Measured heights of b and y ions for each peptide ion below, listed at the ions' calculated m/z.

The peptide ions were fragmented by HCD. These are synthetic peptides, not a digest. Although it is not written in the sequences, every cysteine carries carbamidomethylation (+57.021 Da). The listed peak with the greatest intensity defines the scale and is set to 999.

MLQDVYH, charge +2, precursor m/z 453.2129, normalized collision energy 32
  156.077,"999" "y(1)"
  245.132,"120" "b(2)"
  319.140,"699" "y(2)"
  331.151,"10" "y(5)^2"
  387.693,"20" "y(6)^2"
  418.208,"190" "y(3)"
  488.217,"100" "b(4)"
  533.235,"280" "y(4)"
  661.294,"290" "y(5)"
  774.378,"190" "y(6)"

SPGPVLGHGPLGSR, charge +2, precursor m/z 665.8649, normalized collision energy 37
  175.119,"210" "y(1)"
  185.092,"190" "b(2)"
  242.114,"110" "b(3)"
  262.151,"30" "y(2)"
  319.172,"30" "y(3)"
  362.198,"150" "y(7)^2"
  447.251,"90" "y(9)^2"
  529.309,"180" "y(5)"
  545.312,"210" "y(11)^2"
  573.823,"180" "y(12)^2"
  586.331,"539" "y(6)"
  622.349,"130" "y(13)^2"
  723.390,"330" "y(7)"
  780.411,"999" "y(8)"
  893.495,"599" "y(9)"
  992.564,"170" "y(10)"
  1089.616,"270" "y(11)"
  1146.638,"460" "y(12)"

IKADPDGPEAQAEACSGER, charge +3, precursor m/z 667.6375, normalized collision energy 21
  175.119,"60" "y(1)"
  242.186,"100" "b(2)"
  304.162,"30" "y(2)"
  304.626,"120" "y(5)^2"
  340.145,"110" "y(6)^2"
  361.183,"120" "y(3)"
  397.706,"40" "b(8)^2"
  404.666,"100" "y(7)^2"
  428.250,"290" "b(4)"
  440.185,"240" "y(8)^2"
  448.215,"330" "y(4)"
  462.227,"180" "b(9)^2"
  497.746,"370" "b(10)^2"
  504.214,"190" "y(9)^2"
  525.303,"10" "b(5)"
  539.733,"160" "y(10)^2"
  561.775,"929" "b(11)^2"
  597.293,"799" "b(12)^2"
  608.246,"689" "y(5)"
  640.330,"120" "b(6)"
  661.815,"749" "b(13)^2"
  679.283,"999" "y(6)"
  681.291,"150" "y(13)^2"
  697.333,"539" "b(14)^2"
  738.805,"20" "y(14)^2"
  777.349,"130" "b(15)^2"
  787.331,"300" "y(15)^2"
  808.325,"989" "y(7)"
  820.865,"70" "b(16)^2"
  844.844,"20" "y(16)^2"
  849.375,"20" "b(17)^2"
  879.362,"929" "y(8)"
  880.363,"410" "y(17)^2"
  913.897,"40" "b(18)^2"
  923.447,"260" "b(9)"
  944.411,"20" "y(18)^2"
  994.484,"250" "b(10)"
  1007.421,"180" "y(9)"
  1078.458,"50" "y(10)"
  1122.543,"180" "b(11)"
  1193.580,"90" "b(12)"
  1207.501,"20" "y(11)"
  1322.622,"50" "b(13)"
  1393.659,"20" "b(14)"

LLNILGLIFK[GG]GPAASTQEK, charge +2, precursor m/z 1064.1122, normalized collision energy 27
  276.155,"60" "y(2)"
  341.218,"320" "b(3)"
  454.302,"380" "b(4)"
  505.262,"100" "y(4)"
  567.386,"90" "b(5)"
  592.294,"170" "y(5)"
  624.408,"190" "b(6)"
  663.331,"110" "y(6)"
  737.492,"260" "b(7)"
  780.923,"80" "y(14)^2"
  831.421,"240" "y(8)"
  837.465,"110" "y(15)^2"
  850.576,"210" "b(8)"
  888.442,"999" "y(9)"
  894.007,"110" "y(16)^2"
  951.028,"150" "y(17)^2"
  997.644,"110" "b(9)"
  1007.570,"110" "y(18)^2"
  1130.580,"370" "y(10)"
  1239.782,"250" "b(10)"
  1277.648,"859" "y(11)"
  1296.804,"90" "b(11)"
  1390.733,"460" "y(12)"
  1503.817,"110" "y(13)"
  1560.838,"539" "y(14)"
  1673.922,"190" "y(15)"

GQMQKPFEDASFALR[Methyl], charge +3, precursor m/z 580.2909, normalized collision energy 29
  186.087,"839" "b(2)"
  189.135,"190" "y(1)"
  260.666,"70" "y(4)^2"
  302.219,"799" "y(2)"
  304.182,"30" "y(5)^2"
  317.128,"90" "b(3)"
  373.256,"410" "y(3)"
  409.205,"10" "b(7)^2"
  445.186,"30" "b(4)"
  520.324,"549" "y(4)"
  531.240,"30" "b(9)^2"
  583.796,"150" "y(10)^2"
  607.356,"949" "y(5)"
  647.843,"500" "y(11)^2"
  678.393,"340" "y(6)"
  711.872,"130" "y(12)^2"
  777.393,"819" "y(13)^2"
  793.420,"420" "y(7)"
  817.403,"60" "b(7)"
  922.463,"140" "y(8)"
  1061.472,"30" "b(9)"
  1069.531,"70" "y(9)"
  1132.509,"30" "b(10)"
  1166.584,"999" "y(10)"
  1294.679,"60" "y(11)"

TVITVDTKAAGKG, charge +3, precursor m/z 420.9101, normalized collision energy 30
  201.123,"999" "b(2)"
  204.134,"80" "y(2)"
  261.156,"120" "y(3)"
  314.207,"40" "b(3)"
  316.690,"230" "y(7)^2"
  332.193,"110" "y(4)"
  374.203,"150" "y(8)^2"
  403.230,"340" "y(5)"
  423.738,"380" "y(9)^2"
  474.261,"849" "y(10)^2"
  530.803,"529" "y(11)^2"
  580.338,"30" "y(12)^2"
  632.373,"310" "y(7)"
  747.400,"819" "y(8)"
  846.468,"679" "y(9)"
  947.516,"450" "y(10)"

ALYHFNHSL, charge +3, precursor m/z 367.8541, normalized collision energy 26
  110.071,"350" "imm. H"
  132.102,"110" "y(1)"
  185.128,"130" "b(2)"
  219.134,"280" "y(2)"
  243.129,"10" "b(4)^2"
  356.193,"160" "y(3)"
  377.685,"999" "y(6)^2"
  459.217,"879" "y(7)^2"
  470.236,"100" "y(4)"
  515.759,"360" "y(8)^2"
  617.304,"500" "y(5)"
  746.362,"40" "b(6)"
  754.363,"290" "y(6)"
  917.426,"40" "y(7)"